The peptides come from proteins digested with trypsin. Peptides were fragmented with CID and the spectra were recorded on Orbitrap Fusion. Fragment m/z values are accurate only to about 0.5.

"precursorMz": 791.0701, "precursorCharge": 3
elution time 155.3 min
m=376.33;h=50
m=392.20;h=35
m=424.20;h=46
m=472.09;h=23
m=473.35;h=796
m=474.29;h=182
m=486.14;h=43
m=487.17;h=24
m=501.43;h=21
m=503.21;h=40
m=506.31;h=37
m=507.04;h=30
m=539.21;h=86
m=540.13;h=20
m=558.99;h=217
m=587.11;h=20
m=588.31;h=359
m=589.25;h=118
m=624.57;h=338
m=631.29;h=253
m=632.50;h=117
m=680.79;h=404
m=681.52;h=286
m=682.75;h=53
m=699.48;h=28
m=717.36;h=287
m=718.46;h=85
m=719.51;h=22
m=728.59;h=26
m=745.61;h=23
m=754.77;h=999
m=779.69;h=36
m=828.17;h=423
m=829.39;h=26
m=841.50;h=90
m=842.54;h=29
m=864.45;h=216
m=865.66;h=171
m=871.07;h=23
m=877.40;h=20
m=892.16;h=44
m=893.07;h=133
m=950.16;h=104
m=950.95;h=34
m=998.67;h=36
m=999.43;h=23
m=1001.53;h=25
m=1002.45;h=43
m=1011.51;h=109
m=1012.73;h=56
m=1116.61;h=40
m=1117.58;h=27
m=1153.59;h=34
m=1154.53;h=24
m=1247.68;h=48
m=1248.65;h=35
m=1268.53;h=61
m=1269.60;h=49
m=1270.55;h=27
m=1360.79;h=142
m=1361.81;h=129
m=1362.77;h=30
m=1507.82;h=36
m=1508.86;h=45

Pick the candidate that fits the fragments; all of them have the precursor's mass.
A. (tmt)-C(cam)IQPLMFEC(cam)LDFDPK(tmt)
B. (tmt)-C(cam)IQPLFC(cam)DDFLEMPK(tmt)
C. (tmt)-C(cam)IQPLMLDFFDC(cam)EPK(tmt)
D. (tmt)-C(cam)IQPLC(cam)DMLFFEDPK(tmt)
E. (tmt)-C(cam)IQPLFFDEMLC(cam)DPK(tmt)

D
Matched b and y ions: 9 for A, 8 for B, 8 for C, 17 for D and 8 for E.

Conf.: 0.99
Peak identities:
376.33,y1
473.35,y2
474.29,y2 M+1
503.21,b2
506.31,y6 2+
558.99,b7 2+
588.31,y3
589.25,y3 M+1
624.57,b8 2+
631.29,b3
680.79,b9 2+
717.36,y4
718.46,y4 M+1
754.77,b10 2+
828.17,b11 2+
841.50,b5
842.54,b5 M+1
864.45,y5
871.07,y12 2+
950.16,b13 2+
998.67,b14 2+
1001.53,b6
1011.51,y6
1116.61,b7
1117.58,b7 M+1
1247.68,b8
1248.65,b8 M+1
1360.79,b9
1361.81,b9 M+1
1507.82,b10